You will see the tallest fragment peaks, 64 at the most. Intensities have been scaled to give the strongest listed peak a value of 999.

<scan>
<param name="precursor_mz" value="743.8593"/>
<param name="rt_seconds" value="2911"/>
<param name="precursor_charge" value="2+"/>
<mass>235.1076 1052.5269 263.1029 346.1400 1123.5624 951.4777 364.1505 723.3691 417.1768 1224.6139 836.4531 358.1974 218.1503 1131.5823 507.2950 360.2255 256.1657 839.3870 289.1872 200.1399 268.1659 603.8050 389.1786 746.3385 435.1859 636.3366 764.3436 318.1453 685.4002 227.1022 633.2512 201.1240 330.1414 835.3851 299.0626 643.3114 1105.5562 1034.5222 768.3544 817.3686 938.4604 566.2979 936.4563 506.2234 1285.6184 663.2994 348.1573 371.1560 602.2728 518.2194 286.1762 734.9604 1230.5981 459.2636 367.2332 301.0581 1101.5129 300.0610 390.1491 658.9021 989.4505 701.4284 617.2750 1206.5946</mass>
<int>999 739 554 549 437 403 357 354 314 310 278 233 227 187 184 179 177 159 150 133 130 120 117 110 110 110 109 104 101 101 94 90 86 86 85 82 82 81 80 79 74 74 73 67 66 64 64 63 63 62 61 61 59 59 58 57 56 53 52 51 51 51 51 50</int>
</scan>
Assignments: y2 (218.1503), y3 (289.1872), y4 (360.2255), y5 (507.2950), y6 (636.3366), y7 (723.3691), y8 (836.4531), y9 (951.4777), y10 (1052.5269), y11 (1123.5624), y12 (1224.6139), b2 (263.1029), b3 (364.1505), b4 (435.1859), b7 (764.3436), y2-H2O (200.1399), y2-NH3 (201.1240), y10-H2O (1034.5222), y11-H2O (1105.5562), y12-H2O (1206.5946), y12-H2O^2 (603.8050), b3-H2O (346.1400), b4-H2O (417.1768), b5-H2O (518.2194), b6-H2O (633.2512), b7-H2O (746.3385), a2 (235.1076), internal EFA (348.1573)
Top hit: DFTATDLSEFAAKA, very high
PTMs: none
Molecular formula: C66H99N15O24
Calculated mass: 1485.6987 Da
Precursor mass error: +3.6 ppm
Bond coverage: 11 of 13
Protein match: 3-ketoacyl-CoA thiolase, mitochondrial (ACAA2, P42765)
Protein's organism: Homo sapiens
Neutral mass: 1485.704 Da
Order not shown by the fragments: D1-F2, K13-A14

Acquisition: Sample: Homo sapiens. Sample conditions: run type: fraction series; material: cell lysate tryptic digest; method: 2D SCX-RP UHPLC-MS/MS, short gradients; fraction: SCX 5 mM salt step. Precursors were fragmented using HCD.